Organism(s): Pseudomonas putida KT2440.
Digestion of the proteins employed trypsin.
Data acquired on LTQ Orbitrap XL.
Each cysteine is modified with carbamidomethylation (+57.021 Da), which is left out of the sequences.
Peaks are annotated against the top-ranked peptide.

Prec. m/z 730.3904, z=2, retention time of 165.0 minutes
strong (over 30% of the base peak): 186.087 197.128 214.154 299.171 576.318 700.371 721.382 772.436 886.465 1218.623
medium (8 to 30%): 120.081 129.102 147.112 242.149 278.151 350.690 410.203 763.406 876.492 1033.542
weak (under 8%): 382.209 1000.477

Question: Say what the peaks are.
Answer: 120.081 is imm F, 129.102 is y1-H2O+, 147.112 is y1+, 186.087 is int(GQ), 197.128 is int(PV), 214.154 is a2+, 242.149 is b2+, 278.151 is y2+, 299.171 is b3+, 382.209 is int(PVGQ), 410.203 is b4-NH3+, 576.318 is y5+, 721.382 is precursor-H2O++, 772.436 is y7+, 886.465 is y8+, 1033.542 is y9+, 1218.623 is y11+

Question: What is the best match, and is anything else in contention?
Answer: QLGQFNPVGQIMK - secure

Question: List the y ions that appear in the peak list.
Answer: y1, y2, y5, y7, y8, y9 and y11.

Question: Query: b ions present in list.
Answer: b2 and b3.